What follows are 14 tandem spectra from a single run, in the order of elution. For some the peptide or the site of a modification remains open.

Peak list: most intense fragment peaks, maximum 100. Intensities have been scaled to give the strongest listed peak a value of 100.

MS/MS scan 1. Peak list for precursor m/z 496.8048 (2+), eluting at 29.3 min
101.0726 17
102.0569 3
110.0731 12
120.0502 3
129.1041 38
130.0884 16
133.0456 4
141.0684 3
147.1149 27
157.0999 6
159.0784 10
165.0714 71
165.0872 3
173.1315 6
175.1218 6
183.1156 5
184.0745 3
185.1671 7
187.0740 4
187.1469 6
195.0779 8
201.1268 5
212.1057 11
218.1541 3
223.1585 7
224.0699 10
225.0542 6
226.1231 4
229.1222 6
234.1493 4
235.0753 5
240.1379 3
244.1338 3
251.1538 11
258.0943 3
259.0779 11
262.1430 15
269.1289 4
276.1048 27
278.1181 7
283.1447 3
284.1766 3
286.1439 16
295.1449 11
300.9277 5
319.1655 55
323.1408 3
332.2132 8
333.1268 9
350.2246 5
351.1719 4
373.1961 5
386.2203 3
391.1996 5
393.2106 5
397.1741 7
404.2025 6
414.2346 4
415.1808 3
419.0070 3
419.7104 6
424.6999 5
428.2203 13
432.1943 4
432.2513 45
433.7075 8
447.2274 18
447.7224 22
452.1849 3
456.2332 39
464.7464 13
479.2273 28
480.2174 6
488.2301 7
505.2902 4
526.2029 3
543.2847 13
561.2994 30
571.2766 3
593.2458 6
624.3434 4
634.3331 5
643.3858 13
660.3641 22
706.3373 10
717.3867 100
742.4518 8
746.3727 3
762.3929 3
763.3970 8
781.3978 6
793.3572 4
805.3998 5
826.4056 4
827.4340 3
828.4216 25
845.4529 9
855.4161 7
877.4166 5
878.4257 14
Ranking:
  HLVPGTVAAK	0.25
Ions assigned: Imm-H (110.0731), y1-18 (129.1041), y1-17 (130.0884), y1 (147.1149), y2-17 (201.1268), y2 (218.1541), a2 (223.1585), b2 (251.1538), b3-18 (332.2132), b3 (350.2246), y7 (643.3858), y8 (742.4518)

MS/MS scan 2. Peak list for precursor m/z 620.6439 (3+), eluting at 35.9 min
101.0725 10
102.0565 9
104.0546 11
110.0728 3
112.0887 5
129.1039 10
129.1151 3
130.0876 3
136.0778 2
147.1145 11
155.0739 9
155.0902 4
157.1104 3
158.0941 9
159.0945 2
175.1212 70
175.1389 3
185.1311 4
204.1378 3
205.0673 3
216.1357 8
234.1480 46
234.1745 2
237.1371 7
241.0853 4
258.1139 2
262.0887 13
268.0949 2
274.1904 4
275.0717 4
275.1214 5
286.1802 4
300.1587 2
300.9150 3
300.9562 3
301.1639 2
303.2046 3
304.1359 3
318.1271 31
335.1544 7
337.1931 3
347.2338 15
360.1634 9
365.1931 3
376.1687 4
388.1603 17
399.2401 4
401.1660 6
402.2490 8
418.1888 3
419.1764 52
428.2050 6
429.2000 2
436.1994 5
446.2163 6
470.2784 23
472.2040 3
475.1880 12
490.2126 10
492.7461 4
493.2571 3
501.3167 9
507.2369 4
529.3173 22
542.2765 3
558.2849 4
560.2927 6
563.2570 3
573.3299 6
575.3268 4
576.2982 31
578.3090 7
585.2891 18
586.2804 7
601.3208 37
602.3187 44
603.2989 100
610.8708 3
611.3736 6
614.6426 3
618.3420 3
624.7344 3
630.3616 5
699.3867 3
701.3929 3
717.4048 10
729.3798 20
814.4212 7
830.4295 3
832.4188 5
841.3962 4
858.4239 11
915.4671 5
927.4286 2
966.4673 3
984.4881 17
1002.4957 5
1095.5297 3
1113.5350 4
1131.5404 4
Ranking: unknown

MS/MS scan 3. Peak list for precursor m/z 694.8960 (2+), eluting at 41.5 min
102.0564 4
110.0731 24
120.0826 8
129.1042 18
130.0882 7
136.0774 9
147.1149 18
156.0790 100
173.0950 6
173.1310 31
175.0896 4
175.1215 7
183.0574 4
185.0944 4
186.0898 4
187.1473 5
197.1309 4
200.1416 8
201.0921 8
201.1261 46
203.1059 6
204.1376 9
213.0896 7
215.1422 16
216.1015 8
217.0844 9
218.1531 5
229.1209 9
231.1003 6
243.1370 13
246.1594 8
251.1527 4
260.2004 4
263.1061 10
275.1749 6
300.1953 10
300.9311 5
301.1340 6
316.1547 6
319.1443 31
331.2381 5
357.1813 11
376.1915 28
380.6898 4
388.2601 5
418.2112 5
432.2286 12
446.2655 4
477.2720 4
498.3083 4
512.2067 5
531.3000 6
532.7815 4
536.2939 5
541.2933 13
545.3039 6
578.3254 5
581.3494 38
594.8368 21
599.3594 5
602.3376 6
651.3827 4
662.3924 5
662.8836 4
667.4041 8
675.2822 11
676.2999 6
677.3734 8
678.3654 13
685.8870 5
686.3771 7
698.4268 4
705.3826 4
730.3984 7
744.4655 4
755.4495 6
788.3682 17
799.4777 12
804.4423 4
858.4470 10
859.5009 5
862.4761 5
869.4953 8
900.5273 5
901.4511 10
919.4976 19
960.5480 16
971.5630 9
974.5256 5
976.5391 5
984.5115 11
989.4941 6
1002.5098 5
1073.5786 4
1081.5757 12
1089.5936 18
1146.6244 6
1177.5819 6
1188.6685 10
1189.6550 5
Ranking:
  SLVETDK(cam)IDLAK	0.70
Ions assigned: Imm-E (102.0564), y1-18 (129.1042), y1-17 (130.0882), y1 (147.1149), a2 (173.1310), y2-18 (200.1416), b2 (201.1261), y2 (218.1531), b3 (300.1953), y3 (331.2381), y4 (446.2655), y9-18^2 (536.2939), y9^2 (545.3039), y10^2 (594.8368), y11^2 (651.3827), prec-18^2 (685.8870), prec-17^2 (686.3771), y6 (744.4655), y7 (859.5009), y8 (960.5480), y9 (1089.5936), y10 (1188.6685)

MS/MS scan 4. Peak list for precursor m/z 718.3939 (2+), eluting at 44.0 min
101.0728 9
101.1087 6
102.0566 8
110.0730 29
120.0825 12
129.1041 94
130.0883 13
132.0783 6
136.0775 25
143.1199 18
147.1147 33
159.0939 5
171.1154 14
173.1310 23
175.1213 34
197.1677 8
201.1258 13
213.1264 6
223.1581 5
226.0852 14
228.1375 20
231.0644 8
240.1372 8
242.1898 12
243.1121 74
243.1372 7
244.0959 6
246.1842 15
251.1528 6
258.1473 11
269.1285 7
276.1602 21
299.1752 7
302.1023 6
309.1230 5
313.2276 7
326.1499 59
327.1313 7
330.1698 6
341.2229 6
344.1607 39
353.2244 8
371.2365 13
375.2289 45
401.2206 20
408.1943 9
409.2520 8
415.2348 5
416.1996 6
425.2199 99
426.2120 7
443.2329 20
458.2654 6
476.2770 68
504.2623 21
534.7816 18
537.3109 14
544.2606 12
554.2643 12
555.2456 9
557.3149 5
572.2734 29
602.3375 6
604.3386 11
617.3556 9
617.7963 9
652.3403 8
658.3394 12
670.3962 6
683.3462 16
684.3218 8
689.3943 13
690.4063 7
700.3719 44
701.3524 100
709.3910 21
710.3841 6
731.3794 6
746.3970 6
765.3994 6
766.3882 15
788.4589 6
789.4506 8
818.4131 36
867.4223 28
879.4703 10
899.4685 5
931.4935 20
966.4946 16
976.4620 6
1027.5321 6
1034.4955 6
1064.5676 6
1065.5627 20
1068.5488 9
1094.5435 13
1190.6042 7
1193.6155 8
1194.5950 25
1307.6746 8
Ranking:
  KLEWINN(deam)QYVK	0.98
Matched intensity: 24%
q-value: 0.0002
Residues the ladder does not order: none
Ions assigned: Imm-Q (101.0728), a1 (101.1087), Imm-E (102.0566), y1-18 (129.1041), y1-17 (130.0883), Imm-Y (136.0775), y1 (147.1147), Imm-W (159.0939), b2 (242.1898), y2 (246.1842), b3-18 (353.2244), b3 (371.2365), y3 (409.2520), y4 (537.3109), b4 (557.3149), y5 (652.3403), b5 (670.3962), prec-18^2 (709.3910), y6 (766.3882), y7 (879.4703), b7 (899.4685), b8 (1027.5321), y8 (1065.5627), b9 (1190.6042), y9 (1194.5950), y10 (1307.6746)

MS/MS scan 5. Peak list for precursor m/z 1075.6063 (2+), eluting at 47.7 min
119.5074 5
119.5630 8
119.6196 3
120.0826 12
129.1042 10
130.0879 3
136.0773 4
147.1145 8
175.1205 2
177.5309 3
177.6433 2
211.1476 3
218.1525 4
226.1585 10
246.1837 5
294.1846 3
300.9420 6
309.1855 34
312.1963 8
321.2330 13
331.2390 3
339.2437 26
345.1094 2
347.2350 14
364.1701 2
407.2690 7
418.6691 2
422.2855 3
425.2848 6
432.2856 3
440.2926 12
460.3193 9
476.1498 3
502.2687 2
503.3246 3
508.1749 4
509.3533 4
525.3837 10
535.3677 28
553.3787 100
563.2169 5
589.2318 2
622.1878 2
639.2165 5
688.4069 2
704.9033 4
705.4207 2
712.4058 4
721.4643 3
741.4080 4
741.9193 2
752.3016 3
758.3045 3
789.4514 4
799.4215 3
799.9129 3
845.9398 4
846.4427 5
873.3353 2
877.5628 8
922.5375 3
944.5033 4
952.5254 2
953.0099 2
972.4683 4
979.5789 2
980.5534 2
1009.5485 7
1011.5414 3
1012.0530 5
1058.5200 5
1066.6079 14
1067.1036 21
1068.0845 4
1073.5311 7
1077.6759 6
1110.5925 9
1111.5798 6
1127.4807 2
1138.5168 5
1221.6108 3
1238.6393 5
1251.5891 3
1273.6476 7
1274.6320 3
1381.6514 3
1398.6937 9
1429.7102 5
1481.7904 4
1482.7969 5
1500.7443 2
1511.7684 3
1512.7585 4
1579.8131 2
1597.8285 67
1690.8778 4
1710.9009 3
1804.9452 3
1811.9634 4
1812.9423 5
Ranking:
  KPITIPAGVTVTEN(-nh3)GNDITVK	0.35
  KPITIPAGVTVTENGN(-nh3)DITVK	0.35
Ions assigned, taking the likeliest candidate: y1-18 (129.1042), y1-17 (130.0879), y1 (147.1145), int. PI (211.1476), b2 (226.1585), y2 (246.1837), int. PIT-18 (294.1846), int. PIT (312.1963), b3-18 (321.2330), b3 (339.2437), y3 (347.2350), b4-18 (422.2855), b4 (440.2926), y4 (460.3193), a5 (525.3837), b5-18 (535.3677), b5 (553.3787), b7 (721.4643), y16^2 (799.4215), b17^2 (845.9398), b17^2 isotope (846.4427), b9 (877.5628), b19-17^2 (944.5033), b19^2 (953.0099), y9 (972.4683), y20^2 (1011.5414), prec-18^2 (1066.6079), prec-17^2 (1067.1036), y10 (1073.5311), b11 (1077.6759), y12 (1273.6476), y14 (1429.7102), y15 (1500.7443), y16-18 (1579.8131), y16 (1597.8285), b17 (1690.8778), y17 (1710.9009), y18 (1811.9634)

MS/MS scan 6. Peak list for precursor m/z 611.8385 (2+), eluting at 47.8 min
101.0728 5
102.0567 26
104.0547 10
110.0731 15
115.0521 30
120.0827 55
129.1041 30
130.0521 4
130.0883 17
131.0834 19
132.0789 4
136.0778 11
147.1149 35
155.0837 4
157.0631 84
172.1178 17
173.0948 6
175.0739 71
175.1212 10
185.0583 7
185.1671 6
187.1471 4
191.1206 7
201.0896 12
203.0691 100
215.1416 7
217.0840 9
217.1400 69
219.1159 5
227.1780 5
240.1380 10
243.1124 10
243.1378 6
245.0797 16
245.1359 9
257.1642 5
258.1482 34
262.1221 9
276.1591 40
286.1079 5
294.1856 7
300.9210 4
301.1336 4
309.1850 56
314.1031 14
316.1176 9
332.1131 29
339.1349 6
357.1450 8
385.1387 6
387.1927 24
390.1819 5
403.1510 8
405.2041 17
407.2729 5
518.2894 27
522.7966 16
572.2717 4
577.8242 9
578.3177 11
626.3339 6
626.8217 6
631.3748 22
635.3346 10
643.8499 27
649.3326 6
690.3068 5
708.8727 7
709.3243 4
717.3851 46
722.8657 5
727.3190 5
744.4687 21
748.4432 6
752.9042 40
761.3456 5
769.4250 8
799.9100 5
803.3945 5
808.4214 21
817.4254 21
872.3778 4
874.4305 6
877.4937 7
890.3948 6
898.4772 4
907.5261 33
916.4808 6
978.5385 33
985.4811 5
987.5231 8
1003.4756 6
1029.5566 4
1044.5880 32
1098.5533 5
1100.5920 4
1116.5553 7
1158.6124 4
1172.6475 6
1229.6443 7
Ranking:
  MITENQVLFK	0.80
Ions assigned: Imm-Q (101.0728), Imm-E (102.0567), Imm-M (104.0547), Imm-F (120.0827), y1-18 (129.1041), y1-17 (130.0883), y1 (147.1149), a2 (217.1400), b2 (245.1359), y2 (294.1856), y3 (407.2729), y6 (748.4432), y7 (877.4937), y8 (978.5385)

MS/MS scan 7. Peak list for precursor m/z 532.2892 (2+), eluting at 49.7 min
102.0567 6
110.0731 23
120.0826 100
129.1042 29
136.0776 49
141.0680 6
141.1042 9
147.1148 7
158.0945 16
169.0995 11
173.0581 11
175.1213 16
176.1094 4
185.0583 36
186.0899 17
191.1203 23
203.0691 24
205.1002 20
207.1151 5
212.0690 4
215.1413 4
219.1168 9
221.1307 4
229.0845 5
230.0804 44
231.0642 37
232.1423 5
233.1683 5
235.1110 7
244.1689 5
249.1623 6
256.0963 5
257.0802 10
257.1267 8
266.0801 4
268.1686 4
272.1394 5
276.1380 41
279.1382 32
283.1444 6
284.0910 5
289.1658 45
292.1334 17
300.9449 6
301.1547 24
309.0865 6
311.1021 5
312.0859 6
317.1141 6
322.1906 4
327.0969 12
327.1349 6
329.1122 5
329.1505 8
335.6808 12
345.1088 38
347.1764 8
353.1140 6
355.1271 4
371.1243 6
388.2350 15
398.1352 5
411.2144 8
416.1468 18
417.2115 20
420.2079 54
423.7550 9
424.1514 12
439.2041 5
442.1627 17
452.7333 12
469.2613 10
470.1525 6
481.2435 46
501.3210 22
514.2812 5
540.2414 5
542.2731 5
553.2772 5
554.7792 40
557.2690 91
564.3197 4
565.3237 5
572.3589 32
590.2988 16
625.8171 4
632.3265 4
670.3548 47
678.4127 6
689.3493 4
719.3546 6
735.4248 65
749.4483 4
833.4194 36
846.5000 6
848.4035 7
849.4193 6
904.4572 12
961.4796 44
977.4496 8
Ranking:
  N(deam)GGVYALVGGR	0.98
Matched intensity: 22%
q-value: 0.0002
Residues the ladder does not order: N1-G2
Ions assigned: Imm-Y (136.0776), y1-17 (158.0945), b2 (173.0581), y1 (175.1213), b3-18 (212.0690), b3 (230.0804), y2 (232.1423), y3-17 (272.1394), y3 (289.1658), a4 (301.1547), b4 (329.1505), y4 (388.2350), y5 (501.3210), y6 (572.3589), y7 (735.4248)

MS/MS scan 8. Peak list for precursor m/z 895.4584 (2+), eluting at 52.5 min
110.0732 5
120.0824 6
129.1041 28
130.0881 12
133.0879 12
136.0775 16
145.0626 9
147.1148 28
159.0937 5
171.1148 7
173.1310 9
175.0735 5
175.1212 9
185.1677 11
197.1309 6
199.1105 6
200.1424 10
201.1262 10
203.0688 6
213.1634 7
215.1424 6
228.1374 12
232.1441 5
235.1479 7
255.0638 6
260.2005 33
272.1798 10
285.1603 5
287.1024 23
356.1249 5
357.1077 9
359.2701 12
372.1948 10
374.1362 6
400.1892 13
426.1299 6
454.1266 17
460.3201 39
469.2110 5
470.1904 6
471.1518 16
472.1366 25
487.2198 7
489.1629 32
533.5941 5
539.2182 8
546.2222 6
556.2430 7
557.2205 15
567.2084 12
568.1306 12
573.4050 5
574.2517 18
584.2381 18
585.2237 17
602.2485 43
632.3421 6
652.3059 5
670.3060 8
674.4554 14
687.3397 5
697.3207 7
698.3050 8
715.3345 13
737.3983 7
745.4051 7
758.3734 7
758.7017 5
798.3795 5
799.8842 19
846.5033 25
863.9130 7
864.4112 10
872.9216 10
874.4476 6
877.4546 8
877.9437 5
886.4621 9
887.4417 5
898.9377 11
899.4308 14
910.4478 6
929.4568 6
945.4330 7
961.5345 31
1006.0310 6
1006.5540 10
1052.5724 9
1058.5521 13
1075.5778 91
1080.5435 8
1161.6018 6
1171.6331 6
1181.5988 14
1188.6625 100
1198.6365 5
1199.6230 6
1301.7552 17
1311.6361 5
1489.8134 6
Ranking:
  DSN(deam)GNILNDGDTITVIK	0.55
  DSNGN(deam)ILNDGDTITVIK	0.45
Protein's organism: Carnobacterium divergens
Ions assigned, taking the likeliest candidate: y1-18 (129.1041), y1-17 (130.0881), y1 (147.1148), int. TV-28 (173.1310), a2 (175.0735), int. VI-28 (185.1677), int. TI-18 (197.1309), int. NI-28 (200.1424), int. TV (201.1262), b2 (203.0688), int. VI (213.1634), int. TI (215.1424), int. NI (228.1374), y2 (260.2005), int. GNI (285.1603), int. N(deam)GN (287.1024), b4-18 (357.1077), y3 (359.2701), int. SN(deam)GN (374.1362), int. N(deam)GNI (400.1892), y4 (460.3201), b5-18 (471.1518), b5-17 (472.1366), b5 (489.1629), y5 (573.4050), a6 (574.2517), b6-18 (584.2381), b6-17 (585.2237), b6 (602.2485), y6 (674.4554), a7 (687.3397), b7-18 (697.3207), b7-17 (698.3050), b7 (715.3345), y8 (846.5033), y9 (961.5345), y10-17 (1058.5521), y10 (1075.5778), y11-17 (1171.6331), y11 (1188.6625), y12 (1301.7552)

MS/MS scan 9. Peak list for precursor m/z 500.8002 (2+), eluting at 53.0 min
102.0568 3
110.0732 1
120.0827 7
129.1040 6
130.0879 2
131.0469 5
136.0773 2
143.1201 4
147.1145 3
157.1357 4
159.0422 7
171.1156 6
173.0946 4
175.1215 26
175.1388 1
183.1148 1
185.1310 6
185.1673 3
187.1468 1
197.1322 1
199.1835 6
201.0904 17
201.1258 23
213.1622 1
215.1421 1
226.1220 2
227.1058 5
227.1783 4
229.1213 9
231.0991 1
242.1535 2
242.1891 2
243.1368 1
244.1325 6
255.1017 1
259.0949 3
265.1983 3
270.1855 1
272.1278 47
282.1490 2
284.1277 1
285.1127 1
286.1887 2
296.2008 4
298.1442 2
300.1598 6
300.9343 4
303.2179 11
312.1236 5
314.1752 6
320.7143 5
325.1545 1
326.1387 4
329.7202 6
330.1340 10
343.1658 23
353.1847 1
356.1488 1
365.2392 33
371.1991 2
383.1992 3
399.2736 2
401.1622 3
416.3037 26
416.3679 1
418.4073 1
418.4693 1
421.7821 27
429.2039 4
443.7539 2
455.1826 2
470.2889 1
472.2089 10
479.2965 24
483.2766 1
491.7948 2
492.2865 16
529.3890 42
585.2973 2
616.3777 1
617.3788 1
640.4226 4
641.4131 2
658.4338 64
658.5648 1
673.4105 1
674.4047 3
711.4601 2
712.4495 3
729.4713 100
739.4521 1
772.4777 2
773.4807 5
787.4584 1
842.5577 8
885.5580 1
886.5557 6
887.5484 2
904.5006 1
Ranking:
  (carb)-DIAEILKR	0.85
Matched intensity: 73%
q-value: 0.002
Protein's organism: Carnobacterium divergens
Residues the ladder does not order: none
Ions assigned: Imm-E (102.0568), a1 (131.0469), int. IA-28 (157.1357), b1 (159.0422), int. AE-28 (173.0946), y1 (175.1215), int. IA (185.1310), int. IL-28 (199.1835), int. AE (201.0904), int. EI-28 (215.1421), int. IL (227.1783), int. LK (242.1891), int. EI (243.1368), a2 (244.1325), y4^2 (265.1983), b2 (272.1278), y2-17 (286.1887), y2 (303.2179), int. IAE (314.1752), y5-18^2 (320.7143), b3-18 (325.1545), y5^2 (329.7202), b3 (343.1658), y6^2 (365.2392), y3-17 (399.2736), y3 (416.3037), y7^2 (421.7821), b4 (472.2089), prec-18^2 (491.7948), prec-17^2 (492.2865), y4 (529.3890), b5 (585.2973), y5-18 (640.4226), y5-17 (641.4131), y5 (658.4338), y6-18 (711.4601), y6-17 (712.4495), y6 (729.4713), y7 (842.5577)

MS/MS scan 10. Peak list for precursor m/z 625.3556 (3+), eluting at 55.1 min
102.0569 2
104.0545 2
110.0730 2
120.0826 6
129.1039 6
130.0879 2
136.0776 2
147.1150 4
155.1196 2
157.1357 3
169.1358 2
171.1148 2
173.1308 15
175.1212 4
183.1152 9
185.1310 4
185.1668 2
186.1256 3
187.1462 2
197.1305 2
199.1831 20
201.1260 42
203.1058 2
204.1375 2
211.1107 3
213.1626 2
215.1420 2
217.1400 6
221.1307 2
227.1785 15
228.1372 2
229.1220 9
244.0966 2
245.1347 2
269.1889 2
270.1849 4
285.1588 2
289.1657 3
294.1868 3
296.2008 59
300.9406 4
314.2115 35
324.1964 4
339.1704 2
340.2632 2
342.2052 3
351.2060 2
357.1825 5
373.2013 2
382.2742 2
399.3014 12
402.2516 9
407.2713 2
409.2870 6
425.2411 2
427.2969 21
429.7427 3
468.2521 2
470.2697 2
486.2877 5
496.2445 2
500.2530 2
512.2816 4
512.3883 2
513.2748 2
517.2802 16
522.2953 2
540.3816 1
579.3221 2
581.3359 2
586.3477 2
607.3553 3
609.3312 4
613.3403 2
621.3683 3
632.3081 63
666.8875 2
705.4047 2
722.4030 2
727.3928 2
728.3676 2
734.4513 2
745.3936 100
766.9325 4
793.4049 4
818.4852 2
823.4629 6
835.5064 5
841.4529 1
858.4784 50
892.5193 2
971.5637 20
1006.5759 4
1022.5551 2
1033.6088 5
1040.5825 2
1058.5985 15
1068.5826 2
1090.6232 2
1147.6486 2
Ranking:
  EVIAEK(cam)NPTTLVDIFK	0.70
Ions assigned: a1 (102.0569), Imm-F (120.0826), y1-18 (129.1039), y1-17 (130.0879), y1 (147.1150), a2 (201.1260), y3^2 (204.1375), b2-18 (211.1107), b2 (229.1220), y2 (294.1868), a3 (314.2115), b3-18 (324.1964), b3 (342.2052), y3 (407.2713), int. AEK(cam)N (500.2530), y4 (522.2953), y5 (621.3683), y11^2 (666.8875), y12-18^2 (722.4030), b6 (727.3928), y6 (734.4513), y13^2 (766.9325), y7-17 (818.4852), y14^2 (823.4629), y7 (835.5064), b7 (841.4529), y9 (1033.6088), y10 (1147.6486)

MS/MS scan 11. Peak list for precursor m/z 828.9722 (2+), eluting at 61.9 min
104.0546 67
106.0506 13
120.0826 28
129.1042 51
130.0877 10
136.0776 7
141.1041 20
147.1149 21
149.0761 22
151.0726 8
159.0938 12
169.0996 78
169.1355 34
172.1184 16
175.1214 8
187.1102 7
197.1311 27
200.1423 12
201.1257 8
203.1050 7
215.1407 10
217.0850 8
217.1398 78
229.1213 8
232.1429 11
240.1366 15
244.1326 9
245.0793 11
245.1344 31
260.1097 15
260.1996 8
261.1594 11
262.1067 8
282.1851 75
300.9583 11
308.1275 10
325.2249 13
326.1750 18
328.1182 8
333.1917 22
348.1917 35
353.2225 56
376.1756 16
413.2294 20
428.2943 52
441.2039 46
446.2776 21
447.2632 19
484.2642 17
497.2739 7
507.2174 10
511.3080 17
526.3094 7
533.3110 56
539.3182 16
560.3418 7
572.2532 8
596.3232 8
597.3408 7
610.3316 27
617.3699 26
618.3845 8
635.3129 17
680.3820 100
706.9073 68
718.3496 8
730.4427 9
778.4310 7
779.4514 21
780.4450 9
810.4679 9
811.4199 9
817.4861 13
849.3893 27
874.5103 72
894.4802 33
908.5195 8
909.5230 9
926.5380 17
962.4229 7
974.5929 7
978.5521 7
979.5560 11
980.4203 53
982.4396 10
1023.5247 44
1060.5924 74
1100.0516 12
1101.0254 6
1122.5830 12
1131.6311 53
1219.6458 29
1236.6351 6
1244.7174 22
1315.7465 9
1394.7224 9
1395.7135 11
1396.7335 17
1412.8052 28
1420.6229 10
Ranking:
  MIPALAWGSIGLVSNK	0.50
  MIPAIAWGSIGLVSNK	0.50
Ions assigned, taking the likeliest candidate: Imm-M (104.0546), y1-18 (129.1042), y1-17 (130.0877), y1 (147.1149), Imm-W (159.0938), a2 (217.1398), y2-17 (244.1326), b2 (245.1344), y2 (261.1594), int. IPA (282.1851), y3 (348.1917), int. PALA (353.2225), b4 (413.2294), y4 (447.2632), b5 (526.3094), y5 (560.3418), int. PALAWG (596.3232), y6 (617.3699), y14^2 (706.9073), y8 (817.4861), y9 (874.5103), y10 (1060.5924), y11 (1131.6311), y12 (1244.7174), y13 (1315.7465), y14 (1412.8052)

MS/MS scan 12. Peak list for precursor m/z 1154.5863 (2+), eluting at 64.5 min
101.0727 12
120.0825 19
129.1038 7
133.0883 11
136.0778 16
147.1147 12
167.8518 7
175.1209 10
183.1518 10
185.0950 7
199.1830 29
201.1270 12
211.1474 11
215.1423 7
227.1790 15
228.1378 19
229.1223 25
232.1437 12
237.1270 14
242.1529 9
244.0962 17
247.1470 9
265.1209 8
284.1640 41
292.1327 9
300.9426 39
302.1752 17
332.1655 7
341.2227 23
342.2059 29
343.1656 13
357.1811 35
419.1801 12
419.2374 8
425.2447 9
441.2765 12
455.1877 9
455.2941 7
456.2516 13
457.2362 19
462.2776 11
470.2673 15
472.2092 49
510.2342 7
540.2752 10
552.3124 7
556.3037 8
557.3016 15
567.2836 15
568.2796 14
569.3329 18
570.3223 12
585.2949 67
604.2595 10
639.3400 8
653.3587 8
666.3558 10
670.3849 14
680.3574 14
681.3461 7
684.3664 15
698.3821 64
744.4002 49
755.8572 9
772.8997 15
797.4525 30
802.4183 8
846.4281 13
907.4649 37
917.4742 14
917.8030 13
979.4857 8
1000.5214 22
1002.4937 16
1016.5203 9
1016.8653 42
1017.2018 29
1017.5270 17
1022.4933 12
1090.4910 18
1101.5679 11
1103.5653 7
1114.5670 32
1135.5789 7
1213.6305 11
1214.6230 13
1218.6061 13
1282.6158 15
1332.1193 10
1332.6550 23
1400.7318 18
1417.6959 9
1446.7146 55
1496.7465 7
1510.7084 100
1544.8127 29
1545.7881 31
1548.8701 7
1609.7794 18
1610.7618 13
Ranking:
  DLQDLLVPMM(ox)LDYPNSDAIK isolated at M+1	0.95
Matched intensity: 44%
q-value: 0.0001
Protein's organism: Carnobacterium divergens
Residues the ladder does not order: D1-L2, P8-M9, P14-I19
Ions assigned: Imm-Q (101.0727), y1-18 (129.1038), Imm-Y (136.0778), y1 (147.1147), a2 (201.1270), b2 (229.1223), int. DLL (342.2059), b3 (357.1811), int. DLLV (441.2765), b4-17 (455.1877), int. LQDL (470.2673), b4 (472.2092), a5 (557.3016), b5-18 (567.2836), b5 (585.2949), int. PMM(ox)LD (604.2595), a6 (670.3849), b6 (698.3821), y7 (744.4002), y13^2 (755.8572), b7 (797.4525), y8 (907.4649), y9 (1022.4933), y10 (1135.5789), y11 (1282.6158), y13-64 (1446.7146), y13 (1510.7084), y14-64 (1545.7881), y14 (1609.7794)

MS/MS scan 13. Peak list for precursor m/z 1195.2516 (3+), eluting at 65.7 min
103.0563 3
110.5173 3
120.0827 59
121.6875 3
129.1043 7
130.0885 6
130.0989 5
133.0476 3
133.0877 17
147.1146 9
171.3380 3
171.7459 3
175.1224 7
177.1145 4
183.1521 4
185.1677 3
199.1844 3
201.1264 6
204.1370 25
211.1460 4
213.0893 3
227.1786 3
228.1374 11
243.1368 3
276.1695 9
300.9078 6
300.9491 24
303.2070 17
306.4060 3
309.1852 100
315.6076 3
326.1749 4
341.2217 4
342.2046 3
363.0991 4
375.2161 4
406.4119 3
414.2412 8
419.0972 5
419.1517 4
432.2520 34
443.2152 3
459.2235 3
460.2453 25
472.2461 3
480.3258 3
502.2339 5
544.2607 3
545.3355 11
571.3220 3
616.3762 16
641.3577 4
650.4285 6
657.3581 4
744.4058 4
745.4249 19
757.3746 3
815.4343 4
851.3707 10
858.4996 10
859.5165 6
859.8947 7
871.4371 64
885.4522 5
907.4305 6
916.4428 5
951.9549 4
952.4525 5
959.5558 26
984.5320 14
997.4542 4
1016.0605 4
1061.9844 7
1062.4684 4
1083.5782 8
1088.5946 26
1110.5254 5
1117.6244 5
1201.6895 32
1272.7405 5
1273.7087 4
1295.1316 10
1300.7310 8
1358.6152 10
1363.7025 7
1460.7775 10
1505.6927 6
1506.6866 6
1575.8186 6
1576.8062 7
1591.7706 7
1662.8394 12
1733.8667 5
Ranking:
  TTNNANEIAHYEFGSSLASDC(cam)VLETIEAIEVGK isolated at M+1	0.99
Matched intensity: 44%
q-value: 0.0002
Protein's organism: Carnobacterium divergens
Residues the ladder does not order: T1-A5, N6-E12, G14-L17, C21-V22
Ions assigned: Imm-F (120.0827), y1-18 (129.1043), y1-17 (130.0885), y1 (147.1146), y2 (204.1370), y3 (303.2070), int. VLE (342.2046), int. SDC(cam) (363.0991), y4-18 (414.2412), y4 (432.2520), b5 (502.2339), y5 (545.3355), y6 (616.3762), y7 (745.4249), y8 (858.4996), b16-18^2 (859.8947), b17-18^2 (916.4428), b18-18^2 (951.9549), b18-17^2 (952.4525), y9 (959.5558), b20^2 (1061.9844), y10 (1088.5946), y11 (1201.6895), b12 (1358.6152), y13 (1460.7775), b13 (1505.6927), b13 isotope (1506.6866), y14 (1575.8186), y15 (1662.8394), y16 (1733.8667)

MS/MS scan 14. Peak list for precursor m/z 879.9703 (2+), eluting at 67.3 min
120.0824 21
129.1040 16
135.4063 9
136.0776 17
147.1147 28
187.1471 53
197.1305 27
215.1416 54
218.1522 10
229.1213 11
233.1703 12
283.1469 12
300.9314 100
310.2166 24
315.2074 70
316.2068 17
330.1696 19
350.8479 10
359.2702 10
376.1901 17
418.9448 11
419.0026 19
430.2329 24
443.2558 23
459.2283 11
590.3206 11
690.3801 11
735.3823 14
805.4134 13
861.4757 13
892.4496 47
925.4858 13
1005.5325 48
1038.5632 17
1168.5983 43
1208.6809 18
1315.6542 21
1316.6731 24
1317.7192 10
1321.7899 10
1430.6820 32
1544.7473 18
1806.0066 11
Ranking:
  ITLDFYLSDFIDPAK isolated at M+1	0.99
Matched intensity: 65%
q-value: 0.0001
Residues the ladder does not order: I1-T2, F10-I11
Ions assigned: Imm-F (120.0824), y1-18 (129.1040), Imm-Y (136.0776), y1 (147.1147), a2 (187.1471), b2-18 (197.1305), b2 (215.1416), y2 (218.1522), int. LD (229.1213), b3-18 (310.2166), y3 (315.2074), int. TLD (330.1696), int. LDF (376.1901), y4 (430.2329), b4 (443.2558), b5 (590.3206), y6 (690.3801), b6-18 (735.3823), y7 (805.4134), y8 (892.4496), y9 (1005.5325), y10 (1168.5983), y11 (1315.6542), y12 (1430.6820)

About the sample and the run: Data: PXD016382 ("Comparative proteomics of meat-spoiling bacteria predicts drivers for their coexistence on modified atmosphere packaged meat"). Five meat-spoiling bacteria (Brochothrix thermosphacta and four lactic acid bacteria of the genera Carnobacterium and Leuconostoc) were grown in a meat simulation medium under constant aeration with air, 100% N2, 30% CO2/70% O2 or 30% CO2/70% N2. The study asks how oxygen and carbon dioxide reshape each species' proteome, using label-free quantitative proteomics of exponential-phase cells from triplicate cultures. Conditions of this sample: material: bacterial cells; medium: meat simulation medium; time: exponential growth phase. The digestion used trypsin. Mass spectrometer: Q Exactive HF-X. Fragmentation method: HCD.